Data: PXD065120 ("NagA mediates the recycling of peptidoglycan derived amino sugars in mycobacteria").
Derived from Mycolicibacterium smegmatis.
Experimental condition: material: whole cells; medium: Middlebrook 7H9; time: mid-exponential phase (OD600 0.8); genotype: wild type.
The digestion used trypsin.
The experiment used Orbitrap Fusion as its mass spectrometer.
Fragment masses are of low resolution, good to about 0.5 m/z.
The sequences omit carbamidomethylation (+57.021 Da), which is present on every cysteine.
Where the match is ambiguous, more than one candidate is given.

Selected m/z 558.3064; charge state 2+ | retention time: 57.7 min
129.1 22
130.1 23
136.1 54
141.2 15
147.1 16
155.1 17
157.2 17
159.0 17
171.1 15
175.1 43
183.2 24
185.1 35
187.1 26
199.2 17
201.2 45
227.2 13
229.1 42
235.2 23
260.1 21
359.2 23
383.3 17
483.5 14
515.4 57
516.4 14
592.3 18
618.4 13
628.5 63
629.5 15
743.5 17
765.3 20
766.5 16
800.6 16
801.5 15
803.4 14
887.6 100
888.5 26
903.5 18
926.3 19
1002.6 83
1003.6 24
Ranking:
- IDSGDLGVLAR (0.99)
PTMs: none | Formula: C47H82N14O17 | Monoisotopic mass: 1114.5982 Da | Share of listed intensity explained: 54% | Bond coverage: 8 of 10 | Measured neutral mass: 1114.598 Da
Peak labels:
175.1: y1
359.2: y3
515.4: y5
628.5: y6
743.5: y7
800.6: y8
887.6: y9
1002.6: y10
229.1: b2
157.2: y1-H2O
201.2: a2
516.4: y5 iso1
629.5: y6 iso1
888.5: y9 iso1
1003.6: y10 iso1